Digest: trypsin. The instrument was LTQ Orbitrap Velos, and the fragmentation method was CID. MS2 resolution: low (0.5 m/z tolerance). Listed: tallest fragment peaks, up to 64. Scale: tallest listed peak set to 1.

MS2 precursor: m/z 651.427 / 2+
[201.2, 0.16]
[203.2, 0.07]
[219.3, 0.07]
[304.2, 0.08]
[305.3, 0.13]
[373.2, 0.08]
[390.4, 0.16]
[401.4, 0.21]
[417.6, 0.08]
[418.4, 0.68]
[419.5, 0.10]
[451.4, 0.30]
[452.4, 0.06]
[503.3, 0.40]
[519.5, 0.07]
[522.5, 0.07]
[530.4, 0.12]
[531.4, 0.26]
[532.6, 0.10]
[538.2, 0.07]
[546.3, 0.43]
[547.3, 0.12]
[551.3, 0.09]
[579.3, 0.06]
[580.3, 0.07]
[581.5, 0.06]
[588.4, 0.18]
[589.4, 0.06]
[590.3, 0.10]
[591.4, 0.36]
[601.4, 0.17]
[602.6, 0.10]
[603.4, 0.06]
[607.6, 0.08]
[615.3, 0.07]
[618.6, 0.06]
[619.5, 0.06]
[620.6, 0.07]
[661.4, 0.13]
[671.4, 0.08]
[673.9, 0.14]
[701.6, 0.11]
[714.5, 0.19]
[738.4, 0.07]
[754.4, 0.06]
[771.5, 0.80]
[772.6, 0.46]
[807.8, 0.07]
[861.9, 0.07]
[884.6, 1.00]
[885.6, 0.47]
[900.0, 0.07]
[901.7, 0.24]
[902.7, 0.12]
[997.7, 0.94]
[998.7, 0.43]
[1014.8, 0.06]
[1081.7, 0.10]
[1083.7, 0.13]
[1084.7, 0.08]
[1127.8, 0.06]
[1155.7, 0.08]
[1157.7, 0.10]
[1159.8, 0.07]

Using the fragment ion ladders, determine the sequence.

Precursor m/z 651.427, charge 2+, neutral mass 1300.839 Da.

For the y series, read from the C-terminus and start from water plus a proton (19.018):
y 401.4: +382.4 = a gap, left open
y 530.4: +129.0 = E
y 601.4: +71.0 = A
y 714.5: +113.1 = L/I
y 771.5: +57.0 = G
y 884.6: +113.1 = L/I
Delta (MH+ - last y): 417.2 = L/I with the terminal +304.21

b ladder, read from the N-terminal end, beginning with a proton (1.007):
b1 418.4: +417.4 = L/I with the terminal +304.21
b2 531.4: +113.0 = L/I
b3 588.4: +57.0 = G
b4 701.6: +113.2 = L/I
b6 901.7: +200.1 = a gap, perhaps A + E, or L/I + S, or T + V
b7 1014.8: +113.1 = L/I
b8 1127.8: +113.0 = L/I
How far from the last b ion to MH+ minus water? 156.0 = R

The peptide that matches is (itraq8)-LLGLAELLR, with a calculated mass of 1300.839 Da. The mass differences alone cannot distinguish L from I.

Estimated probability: 99%
Annotated peaks:
y8 884.6
y7 771.5
b1 418.4
y8 13C 885.6
a2 503.3
b2 531.4
b6 901.7
y3 401.4
y6 714.5
b3 588.4
y5 601.4
a1 390.4
b6 13C 902.7
y4 530.4
b4 701.6
b1 13C 419.5
b2 13C 532.6
b8 1127.8
b3 13C 589.4
b7 1014.8